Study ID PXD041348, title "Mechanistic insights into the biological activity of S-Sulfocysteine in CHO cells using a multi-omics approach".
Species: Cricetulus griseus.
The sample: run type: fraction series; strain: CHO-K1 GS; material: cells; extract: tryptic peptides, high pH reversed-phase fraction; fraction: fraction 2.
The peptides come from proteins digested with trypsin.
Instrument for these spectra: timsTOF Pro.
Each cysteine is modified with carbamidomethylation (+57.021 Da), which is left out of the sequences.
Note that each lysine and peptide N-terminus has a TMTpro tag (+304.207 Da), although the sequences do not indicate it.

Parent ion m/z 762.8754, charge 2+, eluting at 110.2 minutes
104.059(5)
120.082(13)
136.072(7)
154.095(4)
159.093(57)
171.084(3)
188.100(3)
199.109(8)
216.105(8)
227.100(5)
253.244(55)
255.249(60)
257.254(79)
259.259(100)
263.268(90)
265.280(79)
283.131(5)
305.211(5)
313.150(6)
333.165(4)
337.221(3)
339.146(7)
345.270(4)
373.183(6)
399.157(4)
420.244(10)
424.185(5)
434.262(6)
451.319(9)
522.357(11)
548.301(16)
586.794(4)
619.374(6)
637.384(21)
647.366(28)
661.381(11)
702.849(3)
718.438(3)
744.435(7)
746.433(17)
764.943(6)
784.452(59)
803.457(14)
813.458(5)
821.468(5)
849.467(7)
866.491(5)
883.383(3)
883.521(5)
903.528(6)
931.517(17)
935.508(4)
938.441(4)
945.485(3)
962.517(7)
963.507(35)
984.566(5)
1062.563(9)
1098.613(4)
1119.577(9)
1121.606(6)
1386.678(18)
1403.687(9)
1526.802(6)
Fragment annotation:
434.262 → b1 +E
548.301 → b2 +N
647.366 → b3 +V
746.433 → b4 +V
803.457 → b5 +G
931.517 → b6 +Q
1062.563 → b7 +M
1119.577 → b8 +G
619.374 → a3
718.438 → a4
159.093 → immonium W
Proposed sequence: ENVVGQMGWSN
Confidence: leaning, 80%